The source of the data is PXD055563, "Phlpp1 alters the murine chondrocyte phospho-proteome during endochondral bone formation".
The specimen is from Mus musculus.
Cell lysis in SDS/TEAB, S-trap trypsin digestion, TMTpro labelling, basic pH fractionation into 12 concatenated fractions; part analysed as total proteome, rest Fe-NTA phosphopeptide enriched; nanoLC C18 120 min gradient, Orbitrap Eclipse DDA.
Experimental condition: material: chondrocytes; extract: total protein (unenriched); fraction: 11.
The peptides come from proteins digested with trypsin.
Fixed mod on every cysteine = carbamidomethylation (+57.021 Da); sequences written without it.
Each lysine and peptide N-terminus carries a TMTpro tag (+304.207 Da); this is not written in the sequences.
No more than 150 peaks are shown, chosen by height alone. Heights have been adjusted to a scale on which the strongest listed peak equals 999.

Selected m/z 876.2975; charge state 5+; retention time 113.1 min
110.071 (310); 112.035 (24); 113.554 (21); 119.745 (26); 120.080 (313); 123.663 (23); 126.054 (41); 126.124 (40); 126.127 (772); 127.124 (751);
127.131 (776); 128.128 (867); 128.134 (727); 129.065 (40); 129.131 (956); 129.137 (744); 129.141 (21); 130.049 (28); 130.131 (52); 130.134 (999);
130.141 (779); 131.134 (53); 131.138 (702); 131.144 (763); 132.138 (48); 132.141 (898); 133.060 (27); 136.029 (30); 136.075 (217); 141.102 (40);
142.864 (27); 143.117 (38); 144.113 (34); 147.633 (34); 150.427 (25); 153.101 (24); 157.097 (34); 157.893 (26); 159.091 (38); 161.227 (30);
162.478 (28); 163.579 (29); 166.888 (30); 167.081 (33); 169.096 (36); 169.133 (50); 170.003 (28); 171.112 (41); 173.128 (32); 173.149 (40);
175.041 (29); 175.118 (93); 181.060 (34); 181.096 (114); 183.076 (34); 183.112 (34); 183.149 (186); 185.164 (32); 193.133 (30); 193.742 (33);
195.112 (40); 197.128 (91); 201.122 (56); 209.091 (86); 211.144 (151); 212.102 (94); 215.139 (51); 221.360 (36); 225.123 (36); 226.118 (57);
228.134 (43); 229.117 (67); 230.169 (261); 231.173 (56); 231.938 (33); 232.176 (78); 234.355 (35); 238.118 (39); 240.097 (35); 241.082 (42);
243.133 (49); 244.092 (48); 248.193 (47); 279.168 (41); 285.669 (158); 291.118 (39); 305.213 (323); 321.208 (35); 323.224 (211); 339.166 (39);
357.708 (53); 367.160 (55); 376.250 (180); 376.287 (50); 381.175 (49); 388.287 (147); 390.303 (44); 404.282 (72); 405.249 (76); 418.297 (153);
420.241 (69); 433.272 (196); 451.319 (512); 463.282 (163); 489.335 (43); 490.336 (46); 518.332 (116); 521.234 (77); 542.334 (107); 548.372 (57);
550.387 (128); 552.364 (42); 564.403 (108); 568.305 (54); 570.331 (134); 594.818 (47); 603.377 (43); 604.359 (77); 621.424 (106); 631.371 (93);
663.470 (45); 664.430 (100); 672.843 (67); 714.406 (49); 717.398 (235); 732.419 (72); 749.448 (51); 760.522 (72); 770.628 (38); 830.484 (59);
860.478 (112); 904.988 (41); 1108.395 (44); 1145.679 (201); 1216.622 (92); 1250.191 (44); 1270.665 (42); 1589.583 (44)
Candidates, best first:
1. ASPATQPPPLLPPSTPGPDATVVGSAPTPLLPPSATAAVK: uncertain
Measured neutral mass: 4376.451 Da
What each peak is: 130.134 is reporter, 129.131 is reporter, 132.141 is reporter, 128.128 is reporter, 130.141 is reporter, 127.131 is reporter, 126.127 is reporter, 131.144 is reporter, 127.124 is reporter, 129.137 is reporter, 128.134 is reporter, 131.138 is reporter, 451.319 is y1, 305.213 is cleaved tag, 1145.679 is y9, 376.250 is b1, 463.282 is b2, 550.387 is y2, 860.478 is b6, 621.424 is y3, 631.371 is b4, 732.419 is b5, 131.134 is reporter, 130.131 is reporter, 714.406 is b5-H2O, 132.138 is reporter, 603.377 is a4, 126.124 is reporter, 129.141 is reporter